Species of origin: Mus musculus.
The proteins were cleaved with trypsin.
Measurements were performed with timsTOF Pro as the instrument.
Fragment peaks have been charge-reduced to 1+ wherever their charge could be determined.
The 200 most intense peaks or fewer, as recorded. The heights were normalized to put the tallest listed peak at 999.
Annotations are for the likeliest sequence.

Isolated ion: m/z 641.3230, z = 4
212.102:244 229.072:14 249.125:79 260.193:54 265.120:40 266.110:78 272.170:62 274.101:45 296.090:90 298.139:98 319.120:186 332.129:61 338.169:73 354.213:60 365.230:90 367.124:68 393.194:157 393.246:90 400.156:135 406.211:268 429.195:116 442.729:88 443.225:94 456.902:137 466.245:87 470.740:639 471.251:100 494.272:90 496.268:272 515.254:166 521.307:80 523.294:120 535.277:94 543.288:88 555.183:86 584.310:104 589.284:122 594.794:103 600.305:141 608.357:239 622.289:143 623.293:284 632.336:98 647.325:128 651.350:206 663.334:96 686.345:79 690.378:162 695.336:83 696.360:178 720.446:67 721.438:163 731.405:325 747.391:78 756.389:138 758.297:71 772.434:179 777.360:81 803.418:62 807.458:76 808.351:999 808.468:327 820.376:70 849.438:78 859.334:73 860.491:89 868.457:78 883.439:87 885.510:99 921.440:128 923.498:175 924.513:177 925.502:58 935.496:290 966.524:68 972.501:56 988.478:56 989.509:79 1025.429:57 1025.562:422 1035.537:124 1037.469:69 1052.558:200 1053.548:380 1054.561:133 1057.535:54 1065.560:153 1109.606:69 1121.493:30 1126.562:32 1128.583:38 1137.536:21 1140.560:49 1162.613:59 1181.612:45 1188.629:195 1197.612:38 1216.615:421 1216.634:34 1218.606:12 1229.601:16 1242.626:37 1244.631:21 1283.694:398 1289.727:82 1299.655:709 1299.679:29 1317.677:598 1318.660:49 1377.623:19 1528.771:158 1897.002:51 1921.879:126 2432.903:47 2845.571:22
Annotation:
m/z 406.211: y4
m/z 622.289: y6 +SE
m/z 808.351: y8 +DA
m/z 921.440: y9 +I
m/z 647.325: b7
m/z 883.439: b9 +HV
m/z 470.740: b10++ +G
m/z 1053.548: b11 +L
m/z 1216.615: b12 +Y
m/z 1317.677: b13 +T
m/z 1528.771: b15 +PN
m/z 935.496: b18++ +IID
m/z 1035.537: b11-H2O
m/z 600.305: b12-NH3++
m/z 1299.655: b13-H2O
m/z 1025.562: a11
m/z 1188.629: a12
m/z 212.102: int(GGP)
m/z 274.101: int(DAS)
m/z 1054.561: b11 isotope
Proposed peptide: HGGPGLQHVGLYTPNIIDASEGMAK
Probability: 99%
Modified residues: none
Molecular formula: C112H176N32O35S
Precursor error: -2.6 ppm
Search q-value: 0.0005
Source protein: 4-hydroxyphenylpyruvate dioxygenase-like protein (Hpdl, Q8K248)
Protein's organism: Mus musculus
Neutral mass: 2561.263 Da
Order not fixed by the main ion series: H1-Q7, H8-V9, P14-N15, S20-E21, G22-K25